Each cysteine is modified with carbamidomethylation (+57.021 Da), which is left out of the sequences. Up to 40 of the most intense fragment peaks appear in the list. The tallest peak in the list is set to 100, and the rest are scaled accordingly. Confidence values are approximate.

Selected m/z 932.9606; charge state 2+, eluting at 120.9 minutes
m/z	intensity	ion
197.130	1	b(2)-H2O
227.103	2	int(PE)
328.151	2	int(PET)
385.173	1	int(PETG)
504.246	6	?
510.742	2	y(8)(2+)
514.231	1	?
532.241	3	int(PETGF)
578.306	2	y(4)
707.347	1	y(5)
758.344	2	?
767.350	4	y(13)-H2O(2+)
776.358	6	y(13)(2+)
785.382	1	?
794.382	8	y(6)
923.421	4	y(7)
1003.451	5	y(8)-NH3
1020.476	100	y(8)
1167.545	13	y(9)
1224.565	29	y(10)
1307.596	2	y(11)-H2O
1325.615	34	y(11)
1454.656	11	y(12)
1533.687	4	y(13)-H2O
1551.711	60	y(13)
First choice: LTVPETGFPESEQQFR
Confidence: 99%
Runners-up: none
Elemental formula: C83H125N21O28
Precursor mass error: +3.4 ppm
Share of listed intensity explained: 97%
Cleavages seen: 10 of 15
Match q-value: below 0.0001
From protein: SAG-related sequence SRS15C (TGRH88_006880, A0A7J6KD60)
Protein's organism: Toxoplasma gondii

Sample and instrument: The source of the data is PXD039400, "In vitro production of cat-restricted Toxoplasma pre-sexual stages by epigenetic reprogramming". Species listed for the study: Homo sapiens and Toxoplasma gondii RH. Conditions of this sample: strain: RH AP2XII-1 mAID / AP2XI-2 mAID; material: infected human foreskin fibroblast cells; genotype: AP2XII-1 and AP2XI-2 conditional double knockdown (auxin-inducible degron); treatment: indole-3-acetic acid (AP2 depletion); time: 48 h; medium: DMEM with 10% fetal bovine serum. Proteolytic enzyme: trypsin. The instrument in this experiment was Q Exactive HF.